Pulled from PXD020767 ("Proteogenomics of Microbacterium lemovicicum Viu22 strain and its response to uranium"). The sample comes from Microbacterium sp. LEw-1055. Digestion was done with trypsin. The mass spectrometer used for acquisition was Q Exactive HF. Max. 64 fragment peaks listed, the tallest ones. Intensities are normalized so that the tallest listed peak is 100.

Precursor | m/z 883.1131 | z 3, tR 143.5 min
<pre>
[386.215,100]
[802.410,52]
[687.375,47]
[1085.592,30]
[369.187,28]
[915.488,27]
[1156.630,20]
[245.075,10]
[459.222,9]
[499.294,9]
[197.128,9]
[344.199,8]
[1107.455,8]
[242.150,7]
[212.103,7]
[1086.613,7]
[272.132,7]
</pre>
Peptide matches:
1) VATPVFDGAFEDEIAGLLDSTIPNR - 0.90
Modifications: none
Elemental formula: C118H183N29O40
Precursor mass error: -0.1 ppm
Matched intensity: 96%
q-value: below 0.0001
Protein: DNA-directed RNA polymerase subunit beta (rpoB, A0A147F013)
Position in protein: 959-983
Neutral mass: 2646.317 Da
Peak labels: 197.128 -> int(PV), 212.103 -> int(PN), 242.150 -> int(IAG), 245.075 -> int(ED), 272.132 -> y(2)-NH3, 344.199 -> y(6)++, 369.187 -> y(3)-NH3, 386.215 -> y(3), 459.222 -> int(PVFD), 499.294 -> y(4), 687.375 -> y(6), 802.410 -> y(7), 915.488 -> y(8), 1085.592 -> y(10), 1156.630 -> y(11)